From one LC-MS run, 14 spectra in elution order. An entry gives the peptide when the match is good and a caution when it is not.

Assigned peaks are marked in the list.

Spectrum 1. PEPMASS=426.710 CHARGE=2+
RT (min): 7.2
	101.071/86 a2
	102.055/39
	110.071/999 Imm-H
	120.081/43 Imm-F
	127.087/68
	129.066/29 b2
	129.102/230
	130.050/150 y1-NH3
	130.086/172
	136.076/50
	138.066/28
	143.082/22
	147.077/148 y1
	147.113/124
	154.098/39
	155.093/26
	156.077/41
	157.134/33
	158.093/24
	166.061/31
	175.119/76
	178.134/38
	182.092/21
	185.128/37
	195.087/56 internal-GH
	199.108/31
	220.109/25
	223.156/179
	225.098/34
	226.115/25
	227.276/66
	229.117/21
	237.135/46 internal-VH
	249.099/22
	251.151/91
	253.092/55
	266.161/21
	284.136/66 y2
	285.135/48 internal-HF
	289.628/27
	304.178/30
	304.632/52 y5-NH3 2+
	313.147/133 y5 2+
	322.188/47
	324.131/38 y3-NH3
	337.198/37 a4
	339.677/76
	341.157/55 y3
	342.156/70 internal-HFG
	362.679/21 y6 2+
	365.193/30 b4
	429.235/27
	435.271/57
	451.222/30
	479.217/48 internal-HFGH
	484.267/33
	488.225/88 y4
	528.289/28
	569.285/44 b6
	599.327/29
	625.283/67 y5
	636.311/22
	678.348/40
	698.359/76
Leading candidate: AGVHFGHQ
How sure: secure
Mods: none; Intensity explained: 52%; Cleavages seen: 6 of 7; Precursor neutral mass: 851.405 Da; Order not fixed by the main ion series: A1-G2

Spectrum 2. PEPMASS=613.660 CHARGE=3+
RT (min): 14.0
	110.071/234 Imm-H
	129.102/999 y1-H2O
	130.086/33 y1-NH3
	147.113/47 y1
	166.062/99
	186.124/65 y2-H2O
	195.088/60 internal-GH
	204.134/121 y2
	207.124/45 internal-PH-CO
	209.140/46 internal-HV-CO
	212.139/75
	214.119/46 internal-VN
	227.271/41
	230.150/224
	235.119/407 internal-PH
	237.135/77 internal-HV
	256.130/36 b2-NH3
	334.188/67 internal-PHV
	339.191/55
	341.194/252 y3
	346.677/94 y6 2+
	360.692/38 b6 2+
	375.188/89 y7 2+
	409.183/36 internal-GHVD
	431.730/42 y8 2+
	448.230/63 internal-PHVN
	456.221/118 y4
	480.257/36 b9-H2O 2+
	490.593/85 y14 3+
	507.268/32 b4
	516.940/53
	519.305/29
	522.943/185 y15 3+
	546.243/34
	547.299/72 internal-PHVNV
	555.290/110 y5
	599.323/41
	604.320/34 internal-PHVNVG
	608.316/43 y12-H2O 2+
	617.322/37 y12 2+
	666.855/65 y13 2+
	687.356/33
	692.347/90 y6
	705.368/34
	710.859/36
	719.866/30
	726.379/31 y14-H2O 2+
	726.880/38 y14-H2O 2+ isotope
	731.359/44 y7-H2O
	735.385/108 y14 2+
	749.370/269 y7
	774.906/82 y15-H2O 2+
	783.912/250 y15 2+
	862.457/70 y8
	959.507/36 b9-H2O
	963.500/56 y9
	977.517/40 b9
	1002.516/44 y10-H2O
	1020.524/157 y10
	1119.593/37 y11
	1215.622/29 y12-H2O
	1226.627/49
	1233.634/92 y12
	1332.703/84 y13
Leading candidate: [+43.0058]-TKPHVNVGTIGHVDHGK
How sure: favoured
Competing matches: TK[+43.0058]PHVNVGTIGHVDHGK [outside chance]
Same sequence; the site is what is uncertain.
Precursor neutral mass: 1837.958 Da

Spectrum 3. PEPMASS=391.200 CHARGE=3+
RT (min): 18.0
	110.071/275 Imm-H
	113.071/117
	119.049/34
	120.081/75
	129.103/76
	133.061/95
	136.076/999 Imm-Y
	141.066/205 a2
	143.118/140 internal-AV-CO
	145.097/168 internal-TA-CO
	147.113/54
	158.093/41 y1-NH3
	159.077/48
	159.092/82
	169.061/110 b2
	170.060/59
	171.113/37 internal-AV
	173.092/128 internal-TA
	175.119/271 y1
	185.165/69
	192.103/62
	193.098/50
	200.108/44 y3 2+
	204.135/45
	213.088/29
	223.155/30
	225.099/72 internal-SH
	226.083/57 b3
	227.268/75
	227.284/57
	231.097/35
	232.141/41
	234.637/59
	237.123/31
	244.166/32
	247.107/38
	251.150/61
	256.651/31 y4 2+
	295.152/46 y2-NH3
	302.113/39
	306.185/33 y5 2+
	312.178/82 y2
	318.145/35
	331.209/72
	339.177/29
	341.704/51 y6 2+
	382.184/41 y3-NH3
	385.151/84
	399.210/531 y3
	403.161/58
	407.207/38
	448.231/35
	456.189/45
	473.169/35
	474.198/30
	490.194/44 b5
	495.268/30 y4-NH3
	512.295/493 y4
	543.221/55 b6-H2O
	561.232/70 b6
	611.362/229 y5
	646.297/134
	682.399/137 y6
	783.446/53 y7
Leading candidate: D[-18.0106]AGYTAVISHR
How sure: probable
Mods: dehydration on D1; Intensity explained: 69%; Cleavages seen: 9 of 10; Precursor neutral mass: 1170.578 Da; Order not fixed by the main ion series: D1-A2

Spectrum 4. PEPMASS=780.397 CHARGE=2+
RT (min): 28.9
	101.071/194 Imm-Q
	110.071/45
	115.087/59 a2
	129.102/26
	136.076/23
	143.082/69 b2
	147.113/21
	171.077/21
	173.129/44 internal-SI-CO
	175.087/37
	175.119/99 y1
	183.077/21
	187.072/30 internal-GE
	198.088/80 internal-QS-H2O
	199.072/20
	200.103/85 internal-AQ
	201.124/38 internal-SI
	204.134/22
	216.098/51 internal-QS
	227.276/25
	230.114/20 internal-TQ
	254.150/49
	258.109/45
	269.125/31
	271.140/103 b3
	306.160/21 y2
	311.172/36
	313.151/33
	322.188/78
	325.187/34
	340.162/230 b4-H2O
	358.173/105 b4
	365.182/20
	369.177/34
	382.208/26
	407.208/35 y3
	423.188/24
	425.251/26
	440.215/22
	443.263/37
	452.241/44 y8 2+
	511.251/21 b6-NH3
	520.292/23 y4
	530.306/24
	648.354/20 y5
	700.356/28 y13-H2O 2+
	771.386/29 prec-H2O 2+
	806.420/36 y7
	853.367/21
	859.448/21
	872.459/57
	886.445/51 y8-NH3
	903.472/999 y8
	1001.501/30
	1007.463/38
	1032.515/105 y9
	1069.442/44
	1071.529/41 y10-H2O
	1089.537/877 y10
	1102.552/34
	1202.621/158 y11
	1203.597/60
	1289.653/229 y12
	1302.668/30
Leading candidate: AAQSIGEPGTQLTMR
How sure: secure
Mods: none; Intensity explained: 78%; Cleavages seen: 12 of 14; Precursor neutral mass: 1558.779 Da; Order not fixed by the main ion series: G9-T10

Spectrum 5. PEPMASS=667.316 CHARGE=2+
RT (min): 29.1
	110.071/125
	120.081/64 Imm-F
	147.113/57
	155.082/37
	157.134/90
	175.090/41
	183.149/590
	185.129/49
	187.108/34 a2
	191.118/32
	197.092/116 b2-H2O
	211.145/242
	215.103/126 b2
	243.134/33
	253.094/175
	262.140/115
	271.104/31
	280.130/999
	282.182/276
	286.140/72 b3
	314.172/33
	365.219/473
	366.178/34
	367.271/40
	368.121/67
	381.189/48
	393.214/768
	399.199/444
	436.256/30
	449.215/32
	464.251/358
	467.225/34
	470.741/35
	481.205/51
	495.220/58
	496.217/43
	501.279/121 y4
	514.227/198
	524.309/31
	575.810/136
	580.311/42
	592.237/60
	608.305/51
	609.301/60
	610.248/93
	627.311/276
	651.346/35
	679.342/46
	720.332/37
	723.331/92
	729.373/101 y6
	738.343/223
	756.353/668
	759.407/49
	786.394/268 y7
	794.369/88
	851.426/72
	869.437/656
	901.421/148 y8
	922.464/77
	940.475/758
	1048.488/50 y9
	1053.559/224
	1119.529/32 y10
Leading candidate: VDAFDGPMPQTR
How sure: probable
Mods: none; Intensity explained: 11%; Cleavages seen: 6 of 11; Precursor neutral mass: 1332.617 Da; Order not fixed by the main ion series: V1-D2, P7-M8, P9-R12

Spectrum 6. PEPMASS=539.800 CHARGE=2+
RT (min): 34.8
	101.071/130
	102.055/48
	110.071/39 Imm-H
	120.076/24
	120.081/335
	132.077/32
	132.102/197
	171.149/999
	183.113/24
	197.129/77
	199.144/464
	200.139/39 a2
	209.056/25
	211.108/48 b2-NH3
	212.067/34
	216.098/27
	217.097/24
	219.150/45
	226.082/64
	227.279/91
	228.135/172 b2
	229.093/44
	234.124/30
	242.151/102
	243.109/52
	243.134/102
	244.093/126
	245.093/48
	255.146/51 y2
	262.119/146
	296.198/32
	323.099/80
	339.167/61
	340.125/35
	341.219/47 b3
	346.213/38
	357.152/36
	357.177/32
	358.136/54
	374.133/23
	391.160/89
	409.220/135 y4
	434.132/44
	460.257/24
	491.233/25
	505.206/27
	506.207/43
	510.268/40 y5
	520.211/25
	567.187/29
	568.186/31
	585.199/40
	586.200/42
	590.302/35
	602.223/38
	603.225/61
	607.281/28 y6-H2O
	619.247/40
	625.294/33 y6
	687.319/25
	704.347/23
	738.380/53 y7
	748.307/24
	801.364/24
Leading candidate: INIIDTPGHV
How sure: probable
Mods: none; Intensity explained: 14%; Cleavages seen: 6 of 9; Precursor neutral mass: 1077.585 Da; Order not fixed by the main ion series: I1-N2, P7-G8, H9-V10

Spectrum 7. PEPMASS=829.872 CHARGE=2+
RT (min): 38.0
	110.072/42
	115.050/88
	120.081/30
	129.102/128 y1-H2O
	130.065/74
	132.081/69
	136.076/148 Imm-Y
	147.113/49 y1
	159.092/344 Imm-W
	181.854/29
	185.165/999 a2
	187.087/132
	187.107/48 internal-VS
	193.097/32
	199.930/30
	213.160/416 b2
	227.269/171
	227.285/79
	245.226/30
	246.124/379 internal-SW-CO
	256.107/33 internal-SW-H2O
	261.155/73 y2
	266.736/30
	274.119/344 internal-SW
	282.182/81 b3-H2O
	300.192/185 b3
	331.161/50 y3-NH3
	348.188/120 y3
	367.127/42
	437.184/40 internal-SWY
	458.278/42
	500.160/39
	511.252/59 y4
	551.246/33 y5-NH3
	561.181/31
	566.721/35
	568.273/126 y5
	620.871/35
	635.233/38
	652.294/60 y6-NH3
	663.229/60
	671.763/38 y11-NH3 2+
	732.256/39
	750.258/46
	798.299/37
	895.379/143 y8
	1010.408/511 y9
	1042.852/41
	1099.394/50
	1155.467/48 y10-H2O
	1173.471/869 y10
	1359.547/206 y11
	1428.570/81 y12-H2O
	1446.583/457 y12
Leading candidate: LVSWYDN[-17.0265]ETGYSNK
How sure: uncertain
Precursor neutral mass: 1657.729 Da

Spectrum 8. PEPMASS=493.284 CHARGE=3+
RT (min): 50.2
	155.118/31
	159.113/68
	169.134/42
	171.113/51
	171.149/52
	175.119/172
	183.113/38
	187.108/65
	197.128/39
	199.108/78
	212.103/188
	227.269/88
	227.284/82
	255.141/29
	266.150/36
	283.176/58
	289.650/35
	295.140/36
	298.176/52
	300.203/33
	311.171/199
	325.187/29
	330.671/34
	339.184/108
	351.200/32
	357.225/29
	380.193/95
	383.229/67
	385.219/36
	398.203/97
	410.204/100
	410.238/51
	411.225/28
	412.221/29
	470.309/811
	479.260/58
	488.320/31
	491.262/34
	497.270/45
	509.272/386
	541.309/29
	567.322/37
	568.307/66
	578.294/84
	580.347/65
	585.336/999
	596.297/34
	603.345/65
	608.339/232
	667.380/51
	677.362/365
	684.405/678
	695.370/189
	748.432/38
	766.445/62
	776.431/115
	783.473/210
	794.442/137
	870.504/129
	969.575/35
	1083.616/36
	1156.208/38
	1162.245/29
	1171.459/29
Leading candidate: not identified
Precursor neutral mass: 1476.830 Da

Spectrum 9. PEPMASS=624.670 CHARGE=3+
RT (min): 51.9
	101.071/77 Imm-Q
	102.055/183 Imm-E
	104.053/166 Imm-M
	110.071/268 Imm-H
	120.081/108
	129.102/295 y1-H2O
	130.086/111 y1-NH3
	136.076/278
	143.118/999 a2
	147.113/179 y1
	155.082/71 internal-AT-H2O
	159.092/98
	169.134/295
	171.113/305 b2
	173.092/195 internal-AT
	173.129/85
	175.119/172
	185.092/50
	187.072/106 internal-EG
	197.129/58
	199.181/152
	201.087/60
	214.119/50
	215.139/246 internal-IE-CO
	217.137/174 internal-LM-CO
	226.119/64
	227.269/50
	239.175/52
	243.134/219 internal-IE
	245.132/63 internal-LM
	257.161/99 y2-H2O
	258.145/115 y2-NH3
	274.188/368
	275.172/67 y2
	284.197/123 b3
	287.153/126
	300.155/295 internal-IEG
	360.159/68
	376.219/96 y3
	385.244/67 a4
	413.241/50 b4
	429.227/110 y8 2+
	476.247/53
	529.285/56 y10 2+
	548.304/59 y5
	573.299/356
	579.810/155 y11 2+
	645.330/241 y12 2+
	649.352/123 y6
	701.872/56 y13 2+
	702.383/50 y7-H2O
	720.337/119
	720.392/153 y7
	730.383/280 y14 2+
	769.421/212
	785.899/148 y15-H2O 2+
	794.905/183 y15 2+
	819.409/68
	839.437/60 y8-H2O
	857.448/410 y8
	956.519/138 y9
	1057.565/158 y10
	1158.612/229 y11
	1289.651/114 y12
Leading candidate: GIIEGLMTTVHATTATQK
How sure: secure
Mods: none; Intensity explained: 71%; Cleavages seen: 15 of 17; Precursor neutral mass: 1870.988 Da; Order not fixed by the main ion series: G1-I2, T14-A15

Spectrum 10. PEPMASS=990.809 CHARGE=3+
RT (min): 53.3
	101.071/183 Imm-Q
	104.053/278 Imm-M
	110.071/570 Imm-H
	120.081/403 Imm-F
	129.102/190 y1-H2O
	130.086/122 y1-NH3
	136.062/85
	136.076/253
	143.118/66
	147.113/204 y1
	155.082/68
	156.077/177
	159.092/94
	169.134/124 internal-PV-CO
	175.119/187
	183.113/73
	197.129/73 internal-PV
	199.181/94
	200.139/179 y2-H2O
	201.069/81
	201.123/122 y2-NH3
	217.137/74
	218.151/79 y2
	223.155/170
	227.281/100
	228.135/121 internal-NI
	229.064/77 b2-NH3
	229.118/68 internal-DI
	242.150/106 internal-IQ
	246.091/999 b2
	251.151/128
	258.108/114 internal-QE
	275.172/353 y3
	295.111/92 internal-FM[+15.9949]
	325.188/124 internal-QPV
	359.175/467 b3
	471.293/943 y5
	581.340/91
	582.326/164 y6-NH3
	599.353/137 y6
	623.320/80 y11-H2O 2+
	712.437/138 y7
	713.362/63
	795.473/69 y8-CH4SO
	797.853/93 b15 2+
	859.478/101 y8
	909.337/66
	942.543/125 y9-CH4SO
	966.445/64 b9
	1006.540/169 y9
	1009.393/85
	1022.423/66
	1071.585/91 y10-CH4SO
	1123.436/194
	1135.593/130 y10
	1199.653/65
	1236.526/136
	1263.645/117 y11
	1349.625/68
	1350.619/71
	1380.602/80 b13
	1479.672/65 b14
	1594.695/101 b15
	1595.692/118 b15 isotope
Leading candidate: MNIINGGEHADNNVDIQEFM[+15.9949]IQPVGAK
How sure: secure
Mods: oxidation on M20; Intensity explained: 75%; Cleavages seen: 16 of 26; Precursor neutral mass: 2969.405 Da; Order not fixed by the main ion series: M1-N2, I4-H9, A10-N13, P23-V24

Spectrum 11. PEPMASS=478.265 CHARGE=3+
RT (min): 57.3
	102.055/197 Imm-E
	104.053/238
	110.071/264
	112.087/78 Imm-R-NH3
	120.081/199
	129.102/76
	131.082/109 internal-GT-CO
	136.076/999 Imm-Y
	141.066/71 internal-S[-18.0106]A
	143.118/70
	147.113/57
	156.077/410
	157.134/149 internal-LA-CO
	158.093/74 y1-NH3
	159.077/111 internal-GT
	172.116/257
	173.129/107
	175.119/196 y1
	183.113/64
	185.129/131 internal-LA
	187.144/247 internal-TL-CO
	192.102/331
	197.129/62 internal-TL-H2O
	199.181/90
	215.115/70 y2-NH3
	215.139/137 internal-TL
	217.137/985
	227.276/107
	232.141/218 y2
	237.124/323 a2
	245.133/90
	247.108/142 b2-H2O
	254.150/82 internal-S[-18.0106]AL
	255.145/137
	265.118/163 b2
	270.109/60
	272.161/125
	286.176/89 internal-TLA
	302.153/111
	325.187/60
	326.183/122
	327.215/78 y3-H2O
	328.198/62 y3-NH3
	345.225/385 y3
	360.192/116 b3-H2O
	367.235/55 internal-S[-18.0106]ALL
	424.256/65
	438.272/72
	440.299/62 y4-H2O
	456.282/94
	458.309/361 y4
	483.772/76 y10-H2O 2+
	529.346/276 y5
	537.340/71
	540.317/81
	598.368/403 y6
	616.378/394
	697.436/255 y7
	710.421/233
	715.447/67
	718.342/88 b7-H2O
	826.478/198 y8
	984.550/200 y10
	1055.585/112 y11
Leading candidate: YTLAGTEVS[-18.0106]ALLGR
How sure: uncertain
Competing matches: YTLAGTE[-18.0106]VSALLGR [outside chance]; YTLAGT[-18.0106]EVSALLGR [outside chance]
Same sequence; the site is what is uncertain.
Precursor neutral mass: 1431.773 Da

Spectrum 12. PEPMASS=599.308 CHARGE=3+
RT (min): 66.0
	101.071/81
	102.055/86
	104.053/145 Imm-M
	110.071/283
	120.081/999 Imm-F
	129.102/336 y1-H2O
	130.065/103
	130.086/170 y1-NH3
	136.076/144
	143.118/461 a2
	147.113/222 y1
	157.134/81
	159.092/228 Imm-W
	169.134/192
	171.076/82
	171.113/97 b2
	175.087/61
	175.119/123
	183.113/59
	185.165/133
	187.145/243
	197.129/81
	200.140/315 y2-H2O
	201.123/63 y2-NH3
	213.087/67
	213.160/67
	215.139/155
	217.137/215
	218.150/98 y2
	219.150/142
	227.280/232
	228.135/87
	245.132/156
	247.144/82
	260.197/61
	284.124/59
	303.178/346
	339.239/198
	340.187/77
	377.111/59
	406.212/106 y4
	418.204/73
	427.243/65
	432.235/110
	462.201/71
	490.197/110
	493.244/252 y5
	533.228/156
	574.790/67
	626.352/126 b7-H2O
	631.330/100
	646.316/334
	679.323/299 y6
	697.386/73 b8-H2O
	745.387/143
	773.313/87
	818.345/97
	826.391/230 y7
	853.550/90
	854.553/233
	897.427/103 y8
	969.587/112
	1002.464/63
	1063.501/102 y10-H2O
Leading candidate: GITITSAATT[-18.0106]AFWSGMAK
How sure: outside chance
Competing matches: GITITSAAT[-18.0106]TAFWSGMAK [outside chance]; GIT[-18.0106]ITSAATTAFWSGMAK [outside chance]; GITIT[-18.0106]SAATTAFWSGMAK [outside chance]
Same sequence; the site is what is uncertain.
Precursor neutral mass: 1794.902 Da

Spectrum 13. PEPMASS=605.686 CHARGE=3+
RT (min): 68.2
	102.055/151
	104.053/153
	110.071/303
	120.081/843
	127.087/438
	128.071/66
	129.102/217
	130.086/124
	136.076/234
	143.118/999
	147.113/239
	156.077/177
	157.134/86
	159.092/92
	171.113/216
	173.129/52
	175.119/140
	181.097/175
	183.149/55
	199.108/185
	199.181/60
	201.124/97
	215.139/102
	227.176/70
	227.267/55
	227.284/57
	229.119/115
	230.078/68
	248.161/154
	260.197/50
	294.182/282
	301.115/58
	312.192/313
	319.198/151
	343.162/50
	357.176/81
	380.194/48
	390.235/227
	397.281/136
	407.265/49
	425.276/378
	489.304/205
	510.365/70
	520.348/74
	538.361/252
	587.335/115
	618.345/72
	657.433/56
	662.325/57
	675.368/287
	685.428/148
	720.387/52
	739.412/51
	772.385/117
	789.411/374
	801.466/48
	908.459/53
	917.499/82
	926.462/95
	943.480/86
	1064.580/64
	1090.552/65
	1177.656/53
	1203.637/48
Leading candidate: unknown
Precursor neutral mass: 1814.036 Da

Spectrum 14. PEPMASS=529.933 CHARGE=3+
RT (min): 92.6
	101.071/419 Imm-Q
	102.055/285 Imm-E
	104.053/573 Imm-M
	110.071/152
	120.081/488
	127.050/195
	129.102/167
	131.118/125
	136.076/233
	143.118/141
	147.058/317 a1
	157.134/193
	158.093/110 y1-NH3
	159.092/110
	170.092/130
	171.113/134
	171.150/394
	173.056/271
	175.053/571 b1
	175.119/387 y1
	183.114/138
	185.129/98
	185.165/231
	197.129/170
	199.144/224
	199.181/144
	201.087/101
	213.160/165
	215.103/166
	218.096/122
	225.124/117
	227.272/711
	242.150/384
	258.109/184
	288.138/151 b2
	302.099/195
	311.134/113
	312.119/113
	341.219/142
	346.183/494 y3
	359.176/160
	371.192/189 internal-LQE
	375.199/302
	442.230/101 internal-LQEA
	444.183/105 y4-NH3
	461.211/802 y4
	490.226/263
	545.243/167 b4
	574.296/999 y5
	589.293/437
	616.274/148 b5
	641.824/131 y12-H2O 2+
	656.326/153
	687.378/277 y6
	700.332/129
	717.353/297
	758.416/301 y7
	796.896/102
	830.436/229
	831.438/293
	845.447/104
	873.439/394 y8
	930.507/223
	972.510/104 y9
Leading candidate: [+43.0058]-MLQEAVDALLDNGR
How sure: probable
Mods: carbamylation on the N-terminus; Intensity explained: 44%; Cleavages seen: 11 of 13; Precursor neutral mass: 1586.777 Da; Order not fixed by the main ion series: Q3-E4, N12-G13

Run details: Cleaved with trypsin. Spectra were acquired by HCD fragmentation.